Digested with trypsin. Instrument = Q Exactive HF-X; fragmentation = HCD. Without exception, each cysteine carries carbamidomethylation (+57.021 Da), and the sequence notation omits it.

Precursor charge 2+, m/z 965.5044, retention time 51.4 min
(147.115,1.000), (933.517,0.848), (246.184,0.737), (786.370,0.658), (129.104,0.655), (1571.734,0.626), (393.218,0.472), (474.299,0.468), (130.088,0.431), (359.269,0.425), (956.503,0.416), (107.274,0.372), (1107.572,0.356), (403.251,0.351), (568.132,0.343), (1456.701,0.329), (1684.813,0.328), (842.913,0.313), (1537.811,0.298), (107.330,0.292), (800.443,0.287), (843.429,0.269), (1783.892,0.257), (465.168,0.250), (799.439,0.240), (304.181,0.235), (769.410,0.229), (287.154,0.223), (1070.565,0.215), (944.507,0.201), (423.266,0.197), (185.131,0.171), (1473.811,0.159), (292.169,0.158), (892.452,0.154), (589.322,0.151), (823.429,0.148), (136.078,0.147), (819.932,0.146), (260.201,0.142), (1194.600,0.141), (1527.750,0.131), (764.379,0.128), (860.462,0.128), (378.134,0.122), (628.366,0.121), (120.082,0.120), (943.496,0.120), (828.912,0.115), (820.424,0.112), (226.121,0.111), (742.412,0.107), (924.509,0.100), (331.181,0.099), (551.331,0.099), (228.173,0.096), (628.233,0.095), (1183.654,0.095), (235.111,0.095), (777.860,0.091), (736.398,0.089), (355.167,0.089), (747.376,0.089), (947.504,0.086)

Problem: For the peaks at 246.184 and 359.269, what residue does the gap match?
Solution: It works out to 113.085, which fits leucine or isoleucine (L/I) (residue mass 113.084).

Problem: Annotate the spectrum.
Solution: imm. F 120.082 | y1-H2O 129.104 | y1-NH3 130.088 | imm. Y 136.078 | y1 147.115 | PQ internal 226.121 | y2-H2O 228.173 | SF internal 235.111 | y2 246.184 | b2-NH3 287.154 | b2 304.181 | y3 359.269 | FDD internal 378.134 | b3 403.251 | SFDD internal 465.168 | y4 474.299 | y5 589.322 | b5 628.366 | y6 736.398 | b6 742.412 | y13++ 764.379 | b13-NH3++ 777.860 | b13++ 786.370 | y7 823.429 | b14++ 842.913 | b15++ 892.452 | b8 944.507 | parent-H2O++ 956.503 | b9 1107.572 | b10 1194.600 | b12 1456.701 | y13 1527.750 | b13 1571.734 | b14 1684.813 | b15 1783.892

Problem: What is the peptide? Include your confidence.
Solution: FRVPQNTTYSFDDLVK [99%]
Further peaks fit a co-eluting peptide: KYTPQEISAM(+15.99)TLQYLK (2+), giving y2 260.201 | b2 292.169 | b3 393.218 | y3 423.266 | b6 747.376 | b7 860.462 | y9 1070.565 | y10 1183.654 | y13 1537.811